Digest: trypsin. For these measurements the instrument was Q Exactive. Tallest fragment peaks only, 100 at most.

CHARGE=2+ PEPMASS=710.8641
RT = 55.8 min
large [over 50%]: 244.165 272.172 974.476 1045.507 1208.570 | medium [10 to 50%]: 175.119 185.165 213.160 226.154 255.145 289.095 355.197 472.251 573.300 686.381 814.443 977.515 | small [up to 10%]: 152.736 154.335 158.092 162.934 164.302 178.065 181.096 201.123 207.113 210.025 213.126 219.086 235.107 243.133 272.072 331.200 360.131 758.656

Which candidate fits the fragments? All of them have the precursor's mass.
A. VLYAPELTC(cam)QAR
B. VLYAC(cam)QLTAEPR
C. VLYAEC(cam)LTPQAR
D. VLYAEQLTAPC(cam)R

B: VLYAC(cam)QLTAEPR. The matched b and y ions number 5 for A, 10 for B, 5 for C and 5 for D.

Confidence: firm, 99%
Peak annotations:
- 158.09: y1-NH3
- 175.12: y1
- 185.17: a2
- 207.11: int. YA-CO
- 213.16: b2
- 235.11: int. YA
- 255.15: y2-NH3
- 272.17: y2
- 289.10: int. C(cam)Q
- 360.13: int. AC(cam)Q
- 472.25: y4
- 573.30: y5
- 686.38: y6
- 814.44: y7
- 974.48: y8
- 1045.51: y9
- 1208.57: y10